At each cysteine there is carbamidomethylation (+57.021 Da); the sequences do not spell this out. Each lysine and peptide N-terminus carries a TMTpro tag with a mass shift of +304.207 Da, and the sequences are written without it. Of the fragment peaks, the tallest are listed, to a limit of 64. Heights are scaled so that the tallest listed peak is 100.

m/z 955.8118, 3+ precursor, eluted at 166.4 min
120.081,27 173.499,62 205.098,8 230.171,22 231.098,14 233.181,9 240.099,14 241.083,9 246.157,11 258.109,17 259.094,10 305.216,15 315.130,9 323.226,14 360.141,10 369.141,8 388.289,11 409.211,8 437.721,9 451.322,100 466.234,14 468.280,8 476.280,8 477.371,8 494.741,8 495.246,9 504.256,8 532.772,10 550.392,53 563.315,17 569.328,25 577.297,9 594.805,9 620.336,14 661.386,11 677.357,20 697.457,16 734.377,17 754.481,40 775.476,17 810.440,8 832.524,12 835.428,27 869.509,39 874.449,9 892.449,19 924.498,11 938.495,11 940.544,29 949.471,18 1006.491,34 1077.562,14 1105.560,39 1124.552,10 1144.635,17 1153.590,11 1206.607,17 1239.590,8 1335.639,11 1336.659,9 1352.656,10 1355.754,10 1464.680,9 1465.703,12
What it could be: {"GGGSGGGTGGGVTEEQEGFADGFVK": 0.99}
Chemical formula: C110[13C]14H191N29[15N]4O44
Intensity explained: 62%
Bonds covered: 19 of 24
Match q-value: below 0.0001
Protein match: Transcription factor JunB (Junb, P09450)
Observed mass: 2864.414 Da
Order not fixed by the main ion series: G1-G3, E15-E17, G18-F19
Annotated peaks:
  451.32 y1
  550.39 y2
  697.46 y3
  754.48 y4
  869.51 y5
  940.54 y6
  1144.64 y8
  476.28 b3
  563.32 b4
  620.34 b5
  677.36 b6
  734.38 b7
  835.43 b8
  892.45 b9
  949.47 b10
  1006.49 b11
  1105.56 b12
  1206.61 b13
  1335.64 b14
  1077.56 a12
  205.10 int GF
  231.10 int TE
  240.10 int EQ-H2O
  241.08 int EE-H2O
  258.11 int EQ
  259.09 int EE
  315.13 int QEG
  360.14 int TEE
  120.08 F immonium
  305.22 whole tag

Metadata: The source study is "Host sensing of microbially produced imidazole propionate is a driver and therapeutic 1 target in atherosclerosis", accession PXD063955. The sample originates from Mus musculus. Enzyme: trypsin. Measured on Orbitrap Fusion (HCD).